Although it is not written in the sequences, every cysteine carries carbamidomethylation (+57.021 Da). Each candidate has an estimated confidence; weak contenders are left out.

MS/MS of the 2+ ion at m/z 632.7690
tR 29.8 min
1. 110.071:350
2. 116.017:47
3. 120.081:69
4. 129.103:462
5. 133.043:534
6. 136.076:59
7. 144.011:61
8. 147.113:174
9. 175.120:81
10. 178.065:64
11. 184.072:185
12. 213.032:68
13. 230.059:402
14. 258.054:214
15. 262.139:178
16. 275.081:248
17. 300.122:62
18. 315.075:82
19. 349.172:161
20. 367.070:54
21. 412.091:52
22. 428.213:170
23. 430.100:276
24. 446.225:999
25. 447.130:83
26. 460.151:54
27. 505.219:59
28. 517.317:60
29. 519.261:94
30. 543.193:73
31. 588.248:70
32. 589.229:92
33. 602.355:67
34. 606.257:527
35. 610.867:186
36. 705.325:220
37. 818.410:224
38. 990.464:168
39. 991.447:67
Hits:
* CNGDLVCPSDK (0.99)
PTMs: only the fixed ones
Chemical formula: C49H81N15O20S2
Calculated monoisotopic mass: 1263.5224 Da
Mass error: +0.8 ppm
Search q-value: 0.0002
From protein: Uncharacterized protein (DPMN_031327, A0A9D4RIZ7)
Position in protein: 30-40
Taxon: Dreissena polymorpha
Precursor neutral mass: 1263.523 Da
Fragment assignments:
1. 110.071:350 = unknown
2. 116.017:47 = unknown
3. 120.081:69 = unknown
4. 129.103:462 = y1-H2O+
5. 133.043:534 = a1+
6. 136.076:59 = unknown
7. 144.011:61 = unknown
8. 147.113:174 = y1+
9. 175.120:81 = unknown
10. 178.065:64 = unknown
11. 184.072:185 = unknown
12. 213.032:68 = unknown
13. 230.059:402 = unknown
14. 258.054:214 = b2-NH3+
15. 262.139:178 = y2+
16. 275.081:248 = b2+
17. 300.122:62 = internal PSD
18. 315.075:82 = b3-NH3+
19. 349.172:161 = y3+
20. 367.070:54 = unknown
21. 412.091:52 = unknown
22. 428.213:170 = y4-H2O+
23. 430.100:276 = b4-NH3+
24. 446.225:999 = y4+
25. 447.130:83 = b4+
26. 460.151:54 = internal CPSD
27. 505.219:59 = unknown
28. 517.317:60 = unknown
29. 519.261:94 = unknown
30. 543.193:73 = b5-NH3+
31. 588.248:70 = y5-H2O+
32. 589.229:92 = y5-NH3+
33. 602.355:67 = unknown
34. 606.257:527 = y5+
35. 610.867:186 = unknown
36. 705.325:220 = y6+
37. 818.410:224 = y7+
38. 990.464:168 = y9+
39. 991.447:67 = unknown

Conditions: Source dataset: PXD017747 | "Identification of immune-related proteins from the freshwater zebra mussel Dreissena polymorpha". This one is from Dreissena polymorpha. The digestion used trypsin. The spectra were recorded on Q Exactive HF.